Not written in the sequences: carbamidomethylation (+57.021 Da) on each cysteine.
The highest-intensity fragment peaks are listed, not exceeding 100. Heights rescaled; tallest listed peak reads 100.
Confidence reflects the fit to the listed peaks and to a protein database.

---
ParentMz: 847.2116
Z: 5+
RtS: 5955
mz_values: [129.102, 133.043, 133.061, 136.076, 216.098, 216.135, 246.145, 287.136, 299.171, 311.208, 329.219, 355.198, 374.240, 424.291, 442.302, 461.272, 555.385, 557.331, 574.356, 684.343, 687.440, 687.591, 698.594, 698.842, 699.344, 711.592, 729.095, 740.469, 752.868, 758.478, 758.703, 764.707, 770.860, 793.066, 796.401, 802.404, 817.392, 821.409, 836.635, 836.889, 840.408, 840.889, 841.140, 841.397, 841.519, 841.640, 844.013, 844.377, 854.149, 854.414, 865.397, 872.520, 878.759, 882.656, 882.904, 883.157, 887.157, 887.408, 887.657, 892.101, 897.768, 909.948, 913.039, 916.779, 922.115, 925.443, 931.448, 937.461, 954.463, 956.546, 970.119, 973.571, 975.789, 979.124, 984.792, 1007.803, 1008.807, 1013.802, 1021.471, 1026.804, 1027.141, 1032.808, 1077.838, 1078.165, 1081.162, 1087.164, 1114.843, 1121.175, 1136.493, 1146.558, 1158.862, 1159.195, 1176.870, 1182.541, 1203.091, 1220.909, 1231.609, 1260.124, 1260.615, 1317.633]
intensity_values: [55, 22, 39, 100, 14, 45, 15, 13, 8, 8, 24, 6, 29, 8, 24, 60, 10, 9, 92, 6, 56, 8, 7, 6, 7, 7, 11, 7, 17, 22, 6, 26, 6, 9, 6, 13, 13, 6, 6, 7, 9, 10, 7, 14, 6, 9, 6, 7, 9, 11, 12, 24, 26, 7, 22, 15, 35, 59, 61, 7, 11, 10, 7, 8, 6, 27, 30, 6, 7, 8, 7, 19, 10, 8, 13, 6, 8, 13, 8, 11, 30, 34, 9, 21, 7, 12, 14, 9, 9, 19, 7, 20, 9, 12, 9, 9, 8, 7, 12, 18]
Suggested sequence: DRVQNACYEVLREGKSLTGDLGGN(deam)GTCSGYTNAIISKLN
Probability correct: 95%
Modified residues: deamidation on N24
Formula: C176H287N53O64S2
Calculated mass: 4231.0274 Da
Error: -1.4 ppm
Protein's organism: Trichoplusia ni
Neutral mass: 4231.022 Da
Residues whose order the peaks leave open: D1-A6, Y8-R12, G14-K15, S16-D20
Identified fragments: 136.076 = immonium Y; 574.356 = y5; 461.272 = y4; 687.440 = y6; 216.135 = int(KS); 133.061 = y1; 1032.808 = b29+++; 931.448 = b26+++; 374.240 = y3; 764.707 = b20+++; 878.759 = b24+++; 442.302 = int(IISK); 872.520 = y8; 329.219 = int(KSL); 758.478 = y7; 133.043 = immonium C(cam); 1159.195 = b32+++ M+1; 1146.558 = b20++; 973.571 = y9; 1317.633 = b24++; 752.868 = b12++; 246.145 = y2; 216.098 = int(TN); 802.404 = b21+++; 984.792 = b27+++; 1013.802 = b28+++; 817.392 = b13++; 287.136 = int(TNA); 1182.541 = b33+++; 1260.615 = b23++ M+1; 1087.164 = b30+++; 897.768 = b25+++; 909.948 = b15++; 1203.091 = b21++; 840.408 = b23+++; 557.331 = y5-NH3; 299.171 = int(NAI); 1231.609 = b22++; 311.208 = int(KSL-H2O); 956.546 = y9-NH3; 844.377 = b7; 1158.862 = b32+++; 1260.124 = b23++; 740.469 = y7-H2O; 821.409 = b22+++; 684.343 = b6

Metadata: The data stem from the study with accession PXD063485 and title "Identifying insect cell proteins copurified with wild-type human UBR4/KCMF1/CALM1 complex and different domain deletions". The sample analysed here came from Trichoplusia ni. The peptides come from proteins digested with Asp-N. Fragment spectra were generated by HCD and measured on Orbitrap Exploris 480.